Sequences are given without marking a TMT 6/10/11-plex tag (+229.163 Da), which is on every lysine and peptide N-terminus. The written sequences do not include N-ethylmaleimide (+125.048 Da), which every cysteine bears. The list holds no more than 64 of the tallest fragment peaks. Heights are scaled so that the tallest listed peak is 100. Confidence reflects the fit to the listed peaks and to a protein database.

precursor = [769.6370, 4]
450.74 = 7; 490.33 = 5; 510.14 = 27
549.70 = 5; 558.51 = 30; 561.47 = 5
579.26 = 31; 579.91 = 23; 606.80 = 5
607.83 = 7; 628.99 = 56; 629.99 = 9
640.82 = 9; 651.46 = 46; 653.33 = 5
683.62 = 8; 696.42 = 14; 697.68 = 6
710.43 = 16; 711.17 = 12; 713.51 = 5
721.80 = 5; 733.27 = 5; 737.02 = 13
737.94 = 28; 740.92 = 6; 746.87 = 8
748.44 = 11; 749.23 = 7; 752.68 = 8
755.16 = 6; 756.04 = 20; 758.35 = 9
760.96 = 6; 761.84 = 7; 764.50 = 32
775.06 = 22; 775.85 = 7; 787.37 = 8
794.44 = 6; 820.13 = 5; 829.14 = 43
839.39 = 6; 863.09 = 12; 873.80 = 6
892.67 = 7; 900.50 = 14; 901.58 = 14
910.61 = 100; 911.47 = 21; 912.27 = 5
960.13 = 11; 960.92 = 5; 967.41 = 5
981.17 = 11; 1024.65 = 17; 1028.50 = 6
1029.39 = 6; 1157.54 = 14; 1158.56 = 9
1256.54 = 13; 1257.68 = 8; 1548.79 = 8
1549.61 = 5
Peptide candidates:
1) LSECLQEVYEPEWPGRDEANK [99%]
Formula: C130[13C]8H209N31[15N]2O44S
Error: +4.2 ppm
Explained intensity: 60%
Bonds covered: 11 of 20
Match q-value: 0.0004
Observed mass: 3074.519 Da
Order not fixed by the main ion series: L1-C4, P11-E12, P14-E18, N20-K21
Peaks accounted for:
* 490.33 = y(2)
* 510.14 = y(11)+++ or y(7)++
* 558.51 = y(8)++
* 561.47 = y(3)
* 579.26 = b(7)++
* 628.99 = b(8)++
* 651.46 = y(9)++
* 710.43 = b(9)++
* 764.50 = y(11)++
* 775.06 = b(10)++
* 787.37 = b(4)
* 829.14 = y(12)++
* 900.50 = b(5)
* 910.61 = y(13)++
* 960.13 = y(14)++
* 981.17 = b(13)++
* 1024.65 = y(15)++
* 1028.50 = b(6)
* 1157.54 = b(7)
* 1158.56 = b(7) isotope
* 1256.54 = b(8)
* 1257.68 = b(8) isotope
* 1548.79 = b(10)
* 1549.61 = b(10) isotope

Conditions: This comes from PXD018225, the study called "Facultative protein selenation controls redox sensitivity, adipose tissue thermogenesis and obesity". The sample under study is from Mus musculus. Peptides were generated by digestion with trypsin. The mass spectrometer used was LTQ Orbitrap Velos, with CID as the fragmentation method. Low-resolution MS/MS; allow 0.5 m/z on fragment masses.